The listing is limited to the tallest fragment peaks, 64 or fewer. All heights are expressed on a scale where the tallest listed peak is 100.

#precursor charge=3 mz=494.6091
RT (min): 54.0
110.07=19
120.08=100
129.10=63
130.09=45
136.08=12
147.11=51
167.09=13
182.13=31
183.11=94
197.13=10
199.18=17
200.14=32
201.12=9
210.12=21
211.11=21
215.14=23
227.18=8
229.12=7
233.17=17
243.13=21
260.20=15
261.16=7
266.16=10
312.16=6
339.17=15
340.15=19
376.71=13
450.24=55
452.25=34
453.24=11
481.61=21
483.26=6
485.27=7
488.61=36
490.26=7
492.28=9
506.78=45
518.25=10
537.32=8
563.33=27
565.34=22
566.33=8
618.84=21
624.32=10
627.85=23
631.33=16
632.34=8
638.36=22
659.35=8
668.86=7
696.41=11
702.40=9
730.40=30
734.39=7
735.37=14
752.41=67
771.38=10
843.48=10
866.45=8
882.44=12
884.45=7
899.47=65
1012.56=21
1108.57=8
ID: QVELLFNTRYAK
How sure: confident, 99%
Molecular formula: C68H108N18O19; Calculated monoisotopic mass: 1480.8038 Da; Precursor error: +1.1 ppm; Share of listed intensity explained: 71%; Cleavages seen: 7 of 11; Species: Homo sapiens; Order taken from the database: Q1-V2, T8-A11
Marked peaks:
Imm-F: 120.08
y1-H2O: 129.10
y1-NH3: 130.09
Imm-Y: 136.08
y1: 147.11
int. LL-CO: 199.18
a2: 200.14
y2-NH3: 201.12
b2-H2O: 210.12
b2-NH3: 211.11
int. EL-CO: 215.14
int. LL: 227.18
int. VE: 229.12
int. LF-CO: 233.17
int. EL: 243.13
int. LF: 261.16
b3-H2O: 339.17
b3-NH3: 340.15
y6²⁺: 376.71
y7²⁺: 450.24
b4-H2O: 452.25
b4-NH3: 453.24
precursor-H2O³⁺: 488.61
y8²⁺: 506.78
y9²⁺: 563.33
b5-H2O: 565.34
y10-H2O²⁺: 618.84
b10-NH3²⁺: 624.32
y10²⁺: 627.85
y5: 638.36
b11-H2O²⁺: 659.35
y6-H2O: 734.39
y6-NH3: 735.37
y6: 752.41
y7-NH3: 882.44
y7: 899.47
y8: 1012.56

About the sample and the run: The sample is from Homo sapiens. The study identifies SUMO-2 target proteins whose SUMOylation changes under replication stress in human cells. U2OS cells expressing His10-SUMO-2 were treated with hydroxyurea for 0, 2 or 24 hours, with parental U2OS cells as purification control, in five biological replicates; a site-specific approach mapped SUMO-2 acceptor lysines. Sample details: strain: U2OS; treatment: hydroxyurea; time: 24 h; extract: His10-SUMO-2 conjugate purification (denaturing). The protease used was trypsin. Fragmentation method: HCD.